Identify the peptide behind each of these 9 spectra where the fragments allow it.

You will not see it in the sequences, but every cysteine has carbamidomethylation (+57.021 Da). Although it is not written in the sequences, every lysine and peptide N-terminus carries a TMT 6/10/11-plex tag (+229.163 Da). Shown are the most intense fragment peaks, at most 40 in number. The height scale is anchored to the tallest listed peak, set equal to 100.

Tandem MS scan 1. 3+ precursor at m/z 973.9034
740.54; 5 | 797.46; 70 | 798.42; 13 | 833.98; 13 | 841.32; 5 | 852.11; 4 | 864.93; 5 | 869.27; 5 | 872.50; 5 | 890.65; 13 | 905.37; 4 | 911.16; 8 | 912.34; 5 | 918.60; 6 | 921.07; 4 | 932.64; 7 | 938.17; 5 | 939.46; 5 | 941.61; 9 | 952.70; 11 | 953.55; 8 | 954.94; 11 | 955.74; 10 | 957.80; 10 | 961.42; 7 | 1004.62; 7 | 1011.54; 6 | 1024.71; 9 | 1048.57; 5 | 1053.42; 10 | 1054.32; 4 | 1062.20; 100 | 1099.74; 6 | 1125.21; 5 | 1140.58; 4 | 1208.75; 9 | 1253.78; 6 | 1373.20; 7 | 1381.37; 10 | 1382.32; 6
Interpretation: TVNQSLLNPLKLEVDPNIQAVR, 90%
Formula: C124[13C]8H225N33[15N]2O38 | Error: -2.6 ppm | Measured neutral mass: 2918.688 Da | Order not shown by the fragments: T1-L6, L7-N8, P9-K11, P16-R22
Ion assignments: 1062.20 -> b15^2, 797.46 -> y7, 798.42 -> y7 M+1, 890.65 -> b12^2, 833.98 -> b11^2, 954.94 -> b13^2, 1053.42 -> b15-18^2, 1024.71 -> y16^2, 911.16 -> y14^2, 1004.62 -> b14^2, 1099.74 -> b8, 1253.78 -> y11, 1011.54 -> y9, 872.50 -> b6, 1140.58 -> y10

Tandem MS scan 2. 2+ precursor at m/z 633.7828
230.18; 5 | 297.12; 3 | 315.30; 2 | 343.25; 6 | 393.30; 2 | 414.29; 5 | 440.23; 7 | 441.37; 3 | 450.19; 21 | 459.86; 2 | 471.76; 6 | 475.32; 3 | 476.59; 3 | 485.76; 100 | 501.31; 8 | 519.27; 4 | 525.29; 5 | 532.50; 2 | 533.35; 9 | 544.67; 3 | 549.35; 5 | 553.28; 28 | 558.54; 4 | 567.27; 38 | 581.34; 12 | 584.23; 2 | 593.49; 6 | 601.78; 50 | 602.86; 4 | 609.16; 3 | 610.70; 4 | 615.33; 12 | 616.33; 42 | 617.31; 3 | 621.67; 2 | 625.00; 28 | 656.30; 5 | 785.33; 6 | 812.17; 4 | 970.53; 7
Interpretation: GTHMENAYD, 99%
Formula: C50[13C]4H80N13[15N]O19S | Error: -3.1 ppm | Source protein: Hydroxymethylglutaryl-CoA synthase, mitochondrial (Hmgcs2, P22791) | Protein's organism: Rattus norvegicus | Measured neutral mass: 1265.551 Da | Order not shown by the fragments: G1-T2
Ion assignments: 485.76 -> b7^2, 567.27 -> b8^2, 625.00 -> p-18^2, 450.19 -> b6^2, 970.53 -> b7, 440.23 -> y7^2, 785.33 -> b5, 656.30 -> b4, 525.29 -> b3, 297.12 -> y2

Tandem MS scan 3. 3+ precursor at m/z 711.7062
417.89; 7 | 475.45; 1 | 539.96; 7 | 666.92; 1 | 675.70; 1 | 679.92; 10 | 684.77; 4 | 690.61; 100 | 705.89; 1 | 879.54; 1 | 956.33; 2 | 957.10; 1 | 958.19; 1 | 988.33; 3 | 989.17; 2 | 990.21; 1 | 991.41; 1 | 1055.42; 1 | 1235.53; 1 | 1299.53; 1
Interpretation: M[+15.9949]NSFNTDEDTKK, 90%
Formula: C82[13C]12H152N19[15N]3O31S | Error: -2.8 ppm | Source protein: UTP--glucose-1-phosphate uridylyltransferase (Ugp2, A0A9K3Y8H8) | Protein's organism: Rattus norvegicus | Measured neutral mass: 2132.097 Da | Order not shown by the fragments: M1-D7, E8-D9, T10-K12
Ion assignments: 417.89 -> y3^2, 539.96 -> y5^2, 1055.42 -> b7, 1299.53 -> b9

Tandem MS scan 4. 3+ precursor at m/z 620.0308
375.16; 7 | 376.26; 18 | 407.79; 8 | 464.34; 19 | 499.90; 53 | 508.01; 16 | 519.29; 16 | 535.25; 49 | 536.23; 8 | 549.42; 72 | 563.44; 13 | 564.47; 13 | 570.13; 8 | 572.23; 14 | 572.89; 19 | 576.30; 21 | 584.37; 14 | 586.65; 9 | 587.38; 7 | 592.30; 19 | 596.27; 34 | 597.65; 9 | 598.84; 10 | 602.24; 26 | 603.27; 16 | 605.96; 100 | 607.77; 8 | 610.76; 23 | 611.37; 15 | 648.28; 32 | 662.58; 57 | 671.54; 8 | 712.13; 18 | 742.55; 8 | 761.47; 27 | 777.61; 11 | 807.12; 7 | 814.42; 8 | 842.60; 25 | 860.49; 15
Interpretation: IFPGVALAVILCEAR, 99%
Formula: C83[13C]4H145N20[15N]O21S | Error: -2.3 ppm | Source protein: Malic enzyme (Me2, A0A0G2K502) | Protein's organism: Rattus norvegicus | Measured neutral mass: 1857.071 Da | Order not shown by the fragments: I1-P3, V5-A6
Ion assignments: 605.96 -> b10^2, 549.42 -> b9^2, 662.58 -> b11^2, 499.90 -> b8^2, 535.25 -> y4, 648.28 -> y5, 761.47 -> y6, 842.60 -> b14^2, 464.34 -> b7^2, 860.49 -> y7, 814.42 -> b6, 607.77 -> y11^2, 407.79 -> b6^2, 536.23 -> y4 M+1, 742.55 -> b12^2, 807.12 -> b13^2, 375.16 -> y3, 587.38 -> b3

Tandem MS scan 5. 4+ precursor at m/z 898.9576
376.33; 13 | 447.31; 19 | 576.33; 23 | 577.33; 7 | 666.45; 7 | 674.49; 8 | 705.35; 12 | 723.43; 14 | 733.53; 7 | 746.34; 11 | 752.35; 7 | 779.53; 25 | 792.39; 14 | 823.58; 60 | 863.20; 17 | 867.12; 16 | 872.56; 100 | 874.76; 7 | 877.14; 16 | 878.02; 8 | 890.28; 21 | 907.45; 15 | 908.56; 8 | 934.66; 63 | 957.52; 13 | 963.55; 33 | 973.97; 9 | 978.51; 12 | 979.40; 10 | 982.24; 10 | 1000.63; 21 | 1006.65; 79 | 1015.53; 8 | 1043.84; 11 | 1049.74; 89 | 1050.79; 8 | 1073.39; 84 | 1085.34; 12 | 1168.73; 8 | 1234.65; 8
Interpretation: FLEEVKNNYHSEAFSVNFADSEEAK picked at isotope +1, 70% / FLEEVKNNYHSEAFSVN[+0.9840]FADSEEAK, 5% / FLEEVKNN[+0.9840]YHSEAFSVNFADSEEAK, 5% / other, 20%
Measured neutral mass: 3591.801 Da (M+1 peak)
Ion assignments, taking the likeliest candidate: 872.56 -> b18^3, 1006.65 -> b22^3, 823.58 -> b17^3, 963.55 -> b21^3, 576.33 -> y3, 447.31 -> y2, 867.12 -> b10^2, 907.45 -> y6, 792.39 -> y5, 723.43 -> b14^3, 376.33 -> y1, 978.51 -> y7, 705.35 -> y4, 908.56 -> y6 M+1, 666.45 -> y16^3, 577.33 -> y3 M+1

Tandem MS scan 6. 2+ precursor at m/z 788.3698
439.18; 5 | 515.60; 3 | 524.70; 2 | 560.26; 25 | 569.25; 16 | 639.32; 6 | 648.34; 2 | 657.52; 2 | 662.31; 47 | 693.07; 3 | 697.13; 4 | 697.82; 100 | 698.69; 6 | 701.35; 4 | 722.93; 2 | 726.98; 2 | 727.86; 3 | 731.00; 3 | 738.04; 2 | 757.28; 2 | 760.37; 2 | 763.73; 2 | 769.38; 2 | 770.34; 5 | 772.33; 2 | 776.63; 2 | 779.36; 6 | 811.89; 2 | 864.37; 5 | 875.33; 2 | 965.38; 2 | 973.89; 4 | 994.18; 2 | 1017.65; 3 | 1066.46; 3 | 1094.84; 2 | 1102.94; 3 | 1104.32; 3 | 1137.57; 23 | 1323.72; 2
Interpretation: CPDVYTTAWAY, 90%
Formula: C70[13C]4H103N14[15N]O21S | Error: -1.8 ppm | Source protein: Peroxisomal acyl-coenzyme A oxidase 2 (Acox2, P97562) | Protein's organism: Rattus norvegicus | Measured neutral mass: 1574.725 Da | Order not shown by the fragments: C1-V4, W9-Y11
Ion assignments: 1137.57 -> b8, 779.36 -> p-18^2, 439.18 -> y3, 864.37 -> b5, 701.35 -> b4, 1066.46 -> b7, 875.33 -> y7

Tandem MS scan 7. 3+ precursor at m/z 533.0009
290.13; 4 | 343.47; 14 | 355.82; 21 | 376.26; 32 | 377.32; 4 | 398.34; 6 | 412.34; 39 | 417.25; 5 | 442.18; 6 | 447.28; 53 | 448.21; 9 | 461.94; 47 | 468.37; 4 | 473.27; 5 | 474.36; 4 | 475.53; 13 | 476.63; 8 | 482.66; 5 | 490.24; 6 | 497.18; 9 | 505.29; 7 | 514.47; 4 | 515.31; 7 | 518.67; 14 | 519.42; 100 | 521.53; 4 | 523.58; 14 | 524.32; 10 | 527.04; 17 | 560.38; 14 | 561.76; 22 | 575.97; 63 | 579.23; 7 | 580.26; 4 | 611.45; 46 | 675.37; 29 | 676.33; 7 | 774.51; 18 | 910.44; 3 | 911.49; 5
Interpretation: VLHMLVDLAK, 99%
Formula: C68[13C]8H131N15[15N]2O17S | Error: -1.9 ppm | Source protein: Glucose-6-phosphate isomerase (Gpi, Q6P6V0) | Protein's organism: Rattus norvegicus | Measured neutral mass: 1595.981 Da | Order not shown by the fragments: V1-L2
Ion assignments: 519.42 -> b7^2, 575.97 -> b8^2, 447.28 -> y2, 461.94 -> b6^2, 611.45 -> b9^2, 412.34 -> b5^2, 376.26 -> y1, 675.37 -> y4, 355.82 -> b4^2, 774.51 -> y5, 527.04 -> p-18^3, 560.38 -> y3, 448.21 -> y2 M+1, 676.33 -> y4 M+1, 579.23 -> b3, 442.18 -> b2, 377.32 -> y1 M+1, 290.13 -> b3^2

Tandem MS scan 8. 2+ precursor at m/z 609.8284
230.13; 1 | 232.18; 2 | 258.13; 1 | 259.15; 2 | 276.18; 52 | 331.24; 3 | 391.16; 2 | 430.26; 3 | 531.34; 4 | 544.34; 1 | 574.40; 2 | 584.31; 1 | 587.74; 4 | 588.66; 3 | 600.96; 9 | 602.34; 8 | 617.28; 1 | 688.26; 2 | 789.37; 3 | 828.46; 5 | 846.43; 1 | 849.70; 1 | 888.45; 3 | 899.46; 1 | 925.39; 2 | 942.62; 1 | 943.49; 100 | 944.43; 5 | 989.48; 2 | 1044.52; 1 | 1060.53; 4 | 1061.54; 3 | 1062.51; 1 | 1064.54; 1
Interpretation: TVTAPEDTR, 99%
Formula: C48[13C]4H88N13[15N]O19 | Error: -2.6 ppm | Source protein: Phosphomannomutase (Pmm2, B5DF46) | Protein's organism: Rattus norvegicus | Measured neutral mass: 1217.642 Da | Order not shown by the fragments: P5-E6
Ion assignments: 943.49 -> b7, 276.18 -> y2, 600.96 -> p-18^2, 602.34 -> b4, 828.46 -> b6, 944.43 -> b7 M+1, 531.34 -> b3, 888.45 -> y8, 430.26 -> b2, 789.37 -> y7, 331.24 -> b1, 391.16 -> y3, 1044.52 -> b8, 584.31 -> b4-18

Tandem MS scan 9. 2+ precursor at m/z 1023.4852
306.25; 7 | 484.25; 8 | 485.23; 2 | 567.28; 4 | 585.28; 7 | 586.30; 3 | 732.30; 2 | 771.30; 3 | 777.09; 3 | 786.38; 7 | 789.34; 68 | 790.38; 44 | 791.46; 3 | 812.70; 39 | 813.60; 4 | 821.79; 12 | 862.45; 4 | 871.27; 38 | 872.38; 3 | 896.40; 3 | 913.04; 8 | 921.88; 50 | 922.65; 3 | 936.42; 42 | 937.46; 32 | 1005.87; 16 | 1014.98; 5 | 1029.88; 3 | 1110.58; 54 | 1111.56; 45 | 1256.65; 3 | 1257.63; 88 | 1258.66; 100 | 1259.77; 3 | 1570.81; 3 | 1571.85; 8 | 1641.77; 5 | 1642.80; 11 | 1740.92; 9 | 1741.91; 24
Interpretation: EFFQDDVFPDTAVTW, 90%
Formula: C94[13C]4H133N18[15N]O29 | Error: -3.1 ppm | Source protein: Coronin-7 (Coro7, O35828) | Protein's organism: Rattus norvegicus | Measured neutral mass: 2044.956 Da | Order not shown by the fragments: E1-D5, D6-V7, P9-T11, T14-W15
Ion assignments: 1257.63 -> b8, 789.34 -> y7, 1110.58 -> b7, 1111.56 -> b7 M+1, 790.38 -> y7 M+1, 936.42 -> y8, 937.46 -> y8 M+1, 1740.92 -> b13, 306.25 -> y2, 1641.77 -> b12, 771.30 -> y7-18, 1570.81 -> b11, 896.40 -> b5

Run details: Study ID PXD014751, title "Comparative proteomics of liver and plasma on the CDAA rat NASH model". The analysed material came from Rattus norvegicus. Proteins were digested with trypsin. Measured on Orbitrap Fusion Lumos (CID). Fragment m/z values are accurate only to about 0.5.